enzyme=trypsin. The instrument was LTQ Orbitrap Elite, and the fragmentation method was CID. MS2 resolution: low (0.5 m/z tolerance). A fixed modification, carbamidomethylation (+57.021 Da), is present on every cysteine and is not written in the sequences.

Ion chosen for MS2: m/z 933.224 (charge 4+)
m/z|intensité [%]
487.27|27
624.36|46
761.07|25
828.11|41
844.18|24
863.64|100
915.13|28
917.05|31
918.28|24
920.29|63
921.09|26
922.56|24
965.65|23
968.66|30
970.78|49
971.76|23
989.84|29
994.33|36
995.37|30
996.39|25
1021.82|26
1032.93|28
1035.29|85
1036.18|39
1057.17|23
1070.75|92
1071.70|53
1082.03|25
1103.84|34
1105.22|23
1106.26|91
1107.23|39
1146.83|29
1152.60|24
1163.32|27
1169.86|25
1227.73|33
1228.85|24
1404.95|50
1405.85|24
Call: MYQDLIRNELNEAAETLANFLKDDANIHAIQR, probability 0.90
Elemental formula: C161H257N47O53S
Calculated monoisotopic mass: 3728.8581 Da
Explained intensity: 54%
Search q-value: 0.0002
Measured neutral mass: 3728.867 Da
Annotation: 487.27 -> y4 | 624.36 -> y5 | 828.11 -> y14++ | 863.64 -> y15++ | 920.29 -> b7 or y16++ | 922.56 -> y8 | 970.78 -> y17++ | 989.84 -> y26+++ | 1035.29 -> y18++ | 1070.75 -> y19++ | 1082.03 -> b28+++ | 1106.26 -> y20++ | 1152.60 -> y10 | 1163.32 -> b9 | 1227.73 -> y22++ | 1404.95 -> b24++